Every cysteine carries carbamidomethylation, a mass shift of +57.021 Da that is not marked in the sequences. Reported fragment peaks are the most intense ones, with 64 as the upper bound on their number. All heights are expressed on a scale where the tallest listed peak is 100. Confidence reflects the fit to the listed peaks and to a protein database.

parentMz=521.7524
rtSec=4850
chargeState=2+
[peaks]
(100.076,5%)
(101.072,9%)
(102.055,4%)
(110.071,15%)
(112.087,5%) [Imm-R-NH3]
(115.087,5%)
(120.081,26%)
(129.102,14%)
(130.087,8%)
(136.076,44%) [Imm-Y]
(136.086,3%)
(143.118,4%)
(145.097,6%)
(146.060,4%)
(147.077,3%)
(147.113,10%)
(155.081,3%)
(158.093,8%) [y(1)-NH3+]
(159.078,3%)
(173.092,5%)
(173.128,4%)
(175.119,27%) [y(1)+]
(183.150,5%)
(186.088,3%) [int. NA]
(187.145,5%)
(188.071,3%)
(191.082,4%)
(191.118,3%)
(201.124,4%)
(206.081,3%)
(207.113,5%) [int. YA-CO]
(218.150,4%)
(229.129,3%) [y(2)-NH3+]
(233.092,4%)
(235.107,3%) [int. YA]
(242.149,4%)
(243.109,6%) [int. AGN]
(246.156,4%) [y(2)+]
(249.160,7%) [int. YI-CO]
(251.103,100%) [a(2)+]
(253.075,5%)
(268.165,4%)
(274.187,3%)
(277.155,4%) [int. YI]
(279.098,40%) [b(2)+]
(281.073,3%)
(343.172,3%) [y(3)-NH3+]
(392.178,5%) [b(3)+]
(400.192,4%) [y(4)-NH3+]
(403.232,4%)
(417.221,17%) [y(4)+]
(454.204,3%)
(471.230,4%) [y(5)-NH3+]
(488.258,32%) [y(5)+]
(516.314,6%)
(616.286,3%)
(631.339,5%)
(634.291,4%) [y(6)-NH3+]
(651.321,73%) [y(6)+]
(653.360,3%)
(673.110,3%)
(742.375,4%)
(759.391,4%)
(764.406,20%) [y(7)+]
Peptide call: DYIYAGNAR [confident]
Modified residues: none | Molecular formula: C46H67N13O15 | Share of listed intensity explained: 65% | Backbone bonds with an ion: 6 of 8 | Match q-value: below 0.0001 | Observed mass: 1041.490 Da

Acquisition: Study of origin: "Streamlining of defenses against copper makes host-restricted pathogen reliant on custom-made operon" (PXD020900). Material from Bordetella bronchiseptica was analysed. Protease used: trypsin. The data come from Q Exactive.